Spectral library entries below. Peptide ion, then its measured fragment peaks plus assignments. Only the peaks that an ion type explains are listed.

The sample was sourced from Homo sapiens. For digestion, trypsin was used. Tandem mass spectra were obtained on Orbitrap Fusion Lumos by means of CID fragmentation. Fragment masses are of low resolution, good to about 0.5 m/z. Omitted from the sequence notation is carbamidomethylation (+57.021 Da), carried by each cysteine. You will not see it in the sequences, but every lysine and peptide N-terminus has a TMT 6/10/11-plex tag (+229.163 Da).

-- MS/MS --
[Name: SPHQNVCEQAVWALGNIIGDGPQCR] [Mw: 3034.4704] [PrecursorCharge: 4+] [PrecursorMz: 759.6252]
(560.34 8%) = y4+
(561.36 2%) = y4+ isotope
(617.48 15%) = y5+
(618.35 2%) = y5+ isotope
(691.10 4%) = b10++
(712.38 100%) = b17+++
(732.41 6%) = y6+
(733.40 2%) = y6+ isotope
(740.67 17%) = b11++
(771.41 3%) = y7-H2O+
(772.42 1%) = y7-H2O+ isotope
(789.38 21%) = y7+
(790.39 7%) = y7+ isotope
(833.41 4%) = b12++
(869.28 16%) = b13++
(884.52 3%) = y8-H2O+
(885.51 1%) = y8-H2O+ isotope
(902.50 16%) = y8+
(903.50 6%) = y8+ isotope
(925.47 4%) = b14++
(954.30 5%) = b15++
(1011.36 10%) = b16++
(1067.55 3%) = b17++
Est. probability: 99%

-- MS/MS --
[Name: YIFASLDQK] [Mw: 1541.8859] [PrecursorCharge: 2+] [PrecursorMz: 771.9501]
(365.23 9%) = a1+
(376.32 11%) = y1+
(393.24 29%) = b1+
(478.40 8%) = a2+
(486.35 7%) = y2-H2O+
(487.32 17%) = y2-NH3+
(504.39 80%) = y2+
(506.35 26%) = b2+
(619.41 13%) = y3+
(653.44 26%) = b3+
(724.48 25%) = b4+
(732.55 11%) = y4+
(762.93 20%) = precursor-H2O++
(811.51 9%) = b5+
(819.53 28%) = y5+
(820.69 6%) = y5+ isotope
(890.55 26%) = y6+
(906.59 7%) = b6-H2O+
(924.63 9%) = b6+
(1037.65 48%) = y7+
(1039.65 100%) = b7+
(1040.62 6%) = b7+ isotope
(1150.75 32%) = y8+
(1167.68 14%) = b8+
Est. probability: 99%